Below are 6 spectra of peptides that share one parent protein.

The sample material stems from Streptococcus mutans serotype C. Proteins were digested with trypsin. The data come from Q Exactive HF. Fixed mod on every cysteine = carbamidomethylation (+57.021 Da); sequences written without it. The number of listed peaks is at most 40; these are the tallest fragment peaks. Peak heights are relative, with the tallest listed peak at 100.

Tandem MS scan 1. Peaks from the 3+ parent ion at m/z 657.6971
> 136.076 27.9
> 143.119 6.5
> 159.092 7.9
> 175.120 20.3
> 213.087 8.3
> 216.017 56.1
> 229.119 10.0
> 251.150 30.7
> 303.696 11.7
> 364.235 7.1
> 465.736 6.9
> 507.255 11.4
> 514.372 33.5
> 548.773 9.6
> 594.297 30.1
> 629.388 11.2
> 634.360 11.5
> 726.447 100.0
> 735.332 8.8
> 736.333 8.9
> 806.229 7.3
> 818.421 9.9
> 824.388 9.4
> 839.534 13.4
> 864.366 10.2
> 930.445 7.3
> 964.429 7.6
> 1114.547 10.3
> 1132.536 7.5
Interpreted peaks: y1 +R = 175.120, y4 +III = 514.372, y5 +D = 629.388, y6 +P = 726.447, y7 +L = 839.534, b2 +LH = 251.150, b3 +L = 364.235, b8 = 930.445, b8 2+ = 465.736, b10 +TT = 1132.536, b9-H2O 2+ = 507.255, b10-H2O = 1114.547, int. PD = 213.087, int. DI = 229.119, immonium W = 159.092
Shortlist:
- LHLGHAWDTTLPDIIIR	very strong

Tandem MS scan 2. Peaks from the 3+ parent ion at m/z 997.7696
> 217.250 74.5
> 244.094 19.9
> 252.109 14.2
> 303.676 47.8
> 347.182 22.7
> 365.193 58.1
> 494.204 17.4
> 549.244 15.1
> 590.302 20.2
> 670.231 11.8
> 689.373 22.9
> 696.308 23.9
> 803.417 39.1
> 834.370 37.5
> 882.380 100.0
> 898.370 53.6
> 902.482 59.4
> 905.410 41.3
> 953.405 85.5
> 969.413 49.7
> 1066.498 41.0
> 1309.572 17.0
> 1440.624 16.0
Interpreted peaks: y5 = 549.244, y6 +F = 696.308, y8 +GE = 882.380, y9 +A = 953.405, y10 +L = 1066.498, y12 +NE = 1309.572, y13 +M = 1440.624, b2 +HN = 252.109, b3 +L = 365.193, b5 +PQ = 590.302, b6 +V = 689.373, b7 +N = 803.417, b8 +V = 902.482, b3-H2O = 347.182, int. NE = 244.094
Shortlist:
- HNLPQVNVM(ox)NDDGTMNELAGEFAGMDR	strong
- HNLPQVNVMNDDGTM(ox)NELAGEFAGMDR	very weak

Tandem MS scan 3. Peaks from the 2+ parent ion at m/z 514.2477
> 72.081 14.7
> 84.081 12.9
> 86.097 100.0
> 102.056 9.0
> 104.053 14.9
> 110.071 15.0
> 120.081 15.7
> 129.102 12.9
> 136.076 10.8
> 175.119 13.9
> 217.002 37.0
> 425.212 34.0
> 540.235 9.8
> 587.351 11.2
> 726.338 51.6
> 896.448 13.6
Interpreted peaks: y1 +R = 175.119, y3 +YS = 425.212, y4 +D = 540.235, y6 +SV = 726.338, y8 +GI = 896.448, immonium V = 72.081, immonium L/I = 86.097, immonium M = 104.053, immonium Y = 136.076
Shortlist:
- MGISVDYSR	very strong

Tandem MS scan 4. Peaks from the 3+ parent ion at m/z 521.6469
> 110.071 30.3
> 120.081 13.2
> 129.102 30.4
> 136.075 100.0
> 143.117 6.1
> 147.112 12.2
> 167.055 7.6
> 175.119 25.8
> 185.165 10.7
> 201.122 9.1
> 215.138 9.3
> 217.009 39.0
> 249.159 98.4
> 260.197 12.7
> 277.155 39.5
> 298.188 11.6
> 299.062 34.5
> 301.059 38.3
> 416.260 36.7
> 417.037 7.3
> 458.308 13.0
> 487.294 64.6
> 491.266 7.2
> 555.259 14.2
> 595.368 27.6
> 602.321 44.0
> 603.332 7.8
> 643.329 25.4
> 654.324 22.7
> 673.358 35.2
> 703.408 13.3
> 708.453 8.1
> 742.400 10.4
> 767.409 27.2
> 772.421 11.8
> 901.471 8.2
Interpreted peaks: y1 +R = 175.119, y4 +GLI = 458.308, y5 +H = 595.368, y5 2+ = 298.188, y6 +I = 708.453, b5 = 643.329, b6 +V = 742.400, immonium H = 110.071, immonium F = 120.081
Shortlist:
- RPFQNVLIHGLIR	very strong

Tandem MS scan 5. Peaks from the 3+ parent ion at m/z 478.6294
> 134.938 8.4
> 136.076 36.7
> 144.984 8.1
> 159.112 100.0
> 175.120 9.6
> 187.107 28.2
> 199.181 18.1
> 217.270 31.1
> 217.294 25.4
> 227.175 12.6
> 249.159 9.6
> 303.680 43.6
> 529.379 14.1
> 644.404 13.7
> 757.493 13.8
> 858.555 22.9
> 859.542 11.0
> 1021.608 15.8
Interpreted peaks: y1 +R = 175.120, y4 +KIL = 529.379, y5 +D = 644.404, y6 +L = 757.493, y7 +T = 858.555, y8 +Y = 1021.608, b2 +SV = 187.107, a2 = 159.112, int. LL-CO = 199.181, int. LL = 227.175, immonium Y = 136.076
Shortlist:
- SVLLYTLDKILR	very strong

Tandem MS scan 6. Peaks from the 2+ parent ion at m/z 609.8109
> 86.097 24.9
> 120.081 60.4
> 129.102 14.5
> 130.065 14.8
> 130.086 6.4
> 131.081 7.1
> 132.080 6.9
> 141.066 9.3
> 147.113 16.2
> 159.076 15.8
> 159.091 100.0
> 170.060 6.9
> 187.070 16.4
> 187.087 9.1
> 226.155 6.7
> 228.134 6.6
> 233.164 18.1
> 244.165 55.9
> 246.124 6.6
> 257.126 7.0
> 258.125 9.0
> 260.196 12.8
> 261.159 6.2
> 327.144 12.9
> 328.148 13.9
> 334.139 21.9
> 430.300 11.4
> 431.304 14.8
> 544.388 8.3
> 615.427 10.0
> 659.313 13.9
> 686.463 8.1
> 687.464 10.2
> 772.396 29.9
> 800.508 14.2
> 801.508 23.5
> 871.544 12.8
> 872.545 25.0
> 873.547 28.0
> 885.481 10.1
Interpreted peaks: y1 +K = 147.113, y2 +P = 244.165, y5 +NWD = 659.313, y6 +I = 772.396, y7 +I = 885.481, b2 +GE = 187.070, b3 +F = 334.139, y1-H2O = 129.102, y1-NH3 = 130.086, y2-H2O = 226.155, a2 = 159.076, int. IN = 228.134, int. FI-CO = 233.164, int. FI = 261.159, immonium L/I = 86.097, immonium F = 120.081, immonium W = 159.091
Shortlist:
- GEFIINWDPK	very strong

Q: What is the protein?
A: Valine--tRNA ligase (valS, Q8DSL1).

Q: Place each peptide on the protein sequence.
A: LHLGHAWDTTLPDIIIR (52-68), MGISVDYSR (135-143), GEFIINWDPK (172-181), HNLPQVNVMNDDGTMNELAGEFAGMDR (290-316), RPFQNVLIHGLIR (502-514), SVLLYTLDKILR (673-684).

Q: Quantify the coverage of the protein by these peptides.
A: 88 of 883 residues covered (10%).